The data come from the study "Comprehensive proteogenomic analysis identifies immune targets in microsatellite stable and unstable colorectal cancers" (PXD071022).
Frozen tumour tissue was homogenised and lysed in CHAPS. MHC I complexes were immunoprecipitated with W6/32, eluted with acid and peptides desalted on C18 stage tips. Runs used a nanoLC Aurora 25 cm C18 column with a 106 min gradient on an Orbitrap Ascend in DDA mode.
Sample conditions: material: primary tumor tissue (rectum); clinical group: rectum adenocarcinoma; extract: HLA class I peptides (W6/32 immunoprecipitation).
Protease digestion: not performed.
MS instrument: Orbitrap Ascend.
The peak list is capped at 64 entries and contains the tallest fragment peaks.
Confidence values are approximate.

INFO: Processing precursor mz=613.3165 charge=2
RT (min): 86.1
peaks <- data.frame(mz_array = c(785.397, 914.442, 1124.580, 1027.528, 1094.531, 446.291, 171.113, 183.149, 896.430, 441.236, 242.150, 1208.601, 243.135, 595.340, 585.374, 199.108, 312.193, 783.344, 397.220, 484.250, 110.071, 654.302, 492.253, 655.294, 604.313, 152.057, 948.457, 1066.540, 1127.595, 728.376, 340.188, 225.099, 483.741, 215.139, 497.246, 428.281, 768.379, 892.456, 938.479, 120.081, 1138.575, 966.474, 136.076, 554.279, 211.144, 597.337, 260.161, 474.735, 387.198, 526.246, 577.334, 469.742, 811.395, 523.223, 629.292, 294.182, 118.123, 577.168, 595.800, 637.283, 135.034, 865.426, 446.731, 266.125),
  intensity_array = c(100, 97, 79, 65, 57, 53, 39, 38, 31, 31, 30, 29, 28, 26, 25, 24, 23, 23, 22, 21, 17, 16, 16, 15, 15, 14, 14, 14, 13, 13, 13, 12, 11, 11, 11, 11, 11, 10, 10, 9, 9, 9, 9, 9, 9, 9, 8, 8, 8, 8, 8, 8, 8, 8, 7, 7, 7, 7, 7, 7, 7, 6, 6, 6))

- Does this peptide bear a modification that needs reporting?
  No, none.

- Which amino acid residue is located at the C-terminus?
  Leucine or isoleucine [L/I].

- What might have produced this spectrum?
  TPIEGMLSHQL, probability 99%

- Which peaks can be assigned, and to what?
  - 260.16: y2+
- 397.22: y3+
- 484.25: y4+
- 597.34: y5+
- 728.38: y6+
- 785.40: y7+
- 914.44: y8+
- 1027.53: y9+
- 1124.58: y10+
- 199.11: b2+
- 312.19: b3+
- 441.24: b4+
- 629.29: b6+
- 966.47: b9+
- 483.74: b9++
- 1094.53: b10+
- 242.15: y2-H2O+
- 243.14: y2-NH3+
- 768.38: y7-NH3+
- 896.43: y8-H2O+
- 554.28: y10-NH3++
- 294.18: b3-H2O+
- 948.46: b9-H2O+
- 474.74: b9-H2O++
- 171.11: a2+
- 938.48: a9+
- 1066.54: a10+
- 604.31: prec-H2O++
- 183.15: int(PI-CO)
- 211.14: int(PI)
- 225.10: int(SH)
- 266.13: int(HQ)
- 340.19: int(PIE)
- 110.07: immonium H

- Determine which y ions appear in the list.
  y2, y3, y4, y5, y6, y7, y8, y9 and y10.